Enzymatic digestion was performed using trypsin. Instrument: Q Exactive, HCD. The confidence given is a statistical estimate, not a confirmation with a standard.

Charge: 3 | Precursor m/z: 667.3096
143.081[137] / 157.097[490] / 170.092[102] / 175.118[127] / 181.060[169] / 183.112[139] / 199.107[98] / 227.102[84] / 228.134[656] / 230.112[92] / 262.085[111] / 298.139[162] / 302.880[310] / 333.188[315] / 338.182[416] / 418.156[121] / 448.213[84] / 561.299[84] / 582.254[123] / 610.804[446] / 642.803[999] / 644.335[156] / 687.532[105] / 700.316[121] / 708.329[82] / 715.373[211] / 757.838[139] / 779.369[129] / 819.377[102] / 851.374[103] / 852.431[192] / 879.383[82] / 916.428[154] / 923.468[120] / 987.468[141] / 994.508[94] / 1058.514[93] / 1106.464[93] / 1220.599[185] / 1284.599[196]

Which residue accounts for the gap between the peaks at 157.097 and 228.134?
Subtraction gives 71.037, which matches the residue mass of alanine (A) (71.037).

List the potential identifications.
GVAASTNDPEAAHAM[+15.9949]LDSAR (prob. 99%)

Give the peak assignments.
143.081: internal AA
157.097: b2
175.118: y1
199.107: internal PE-CO
227.102: internal PE
228.134: b3
230.112: internal AAS
298.139: internal PEA
333.188: y3
418.156: internal STND
448.213: y4
561.299: y5
610.804: y12-CH4SO^2
642.803: y12^2
644.335: y6-CH4SO
700.316: y13^2
708.329: y6
715.373: y7-CH4SO
779.369: y7
819.377: y16-CH4SO^2
851.374: y16^2
852.431: y8-CH4SO
916.428: y8
923.468: y9-CH4SO
987.468: y9
994.508: y10-CH4SO
1058.514: y10
1220.599: y12-CH4SO
1284.599: y12